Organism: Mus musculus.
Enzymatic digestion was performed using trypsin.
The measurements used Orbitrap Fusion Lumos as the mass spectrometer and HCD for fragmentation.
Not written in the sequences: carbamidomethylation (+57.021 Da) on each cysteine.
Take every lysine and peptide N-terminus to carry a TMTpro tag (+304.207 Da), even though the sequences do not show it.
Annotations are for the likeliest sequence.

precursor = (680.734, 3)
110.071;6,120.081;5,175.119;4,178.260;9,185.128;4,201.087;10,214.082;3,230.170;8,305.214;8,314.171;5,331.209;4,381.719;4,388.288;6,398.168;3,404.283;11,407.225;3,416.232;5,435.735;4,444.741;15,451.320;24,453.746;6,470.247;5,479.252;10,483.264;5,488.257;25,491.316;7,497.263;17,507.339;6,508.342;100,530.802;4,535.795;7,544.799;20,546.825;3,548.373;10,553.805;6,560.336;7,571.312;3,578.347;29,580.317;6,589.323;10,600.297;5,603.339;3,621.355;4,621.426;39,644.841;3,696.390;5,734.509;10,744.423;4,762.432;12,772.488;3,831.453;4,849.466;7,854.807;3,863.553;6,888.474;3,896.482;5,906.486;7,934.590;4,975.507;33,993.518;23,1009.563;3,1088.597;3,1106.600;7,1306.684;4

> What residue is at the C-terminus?
Lysine [K].

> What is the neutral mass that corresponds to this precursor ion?
2039.180 Da, obtained as 3 × (m/z − 1.00728).

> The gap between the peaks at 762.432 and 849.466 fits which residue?
The gap amounts to 87.034; the matching residue is serine (S) at residue mass 87.032.

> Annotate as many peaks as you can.
451.320 y1 +K | 508.342 y2 +G | 621.426 y3 +L | 734.509 y4 +L | 863.553 y5 +E | 934.590 y6 +A | 404.283 b1 +V | 491.316 b2 +S | 578.347 b3 +S | 762.432 b5 +PS | 849.466 b6 +S | 906.486 b7 +G | 993.518 b8 +S | 1106.600 b9 +L | 1306.684 b11 +AE | 560.336 b3-H2O | 744.423 b5-H2O | 831.453 b6-H2O | 888.474 b7-H2O | 975.507 b8-H2O | 1088.597 b9-H2O | 185.128 int LA | 201.087 int AE | 314.171 int LAE | 305.214 intact tag

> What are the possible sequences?
VSSPSSGSLAELLGK, probability 99%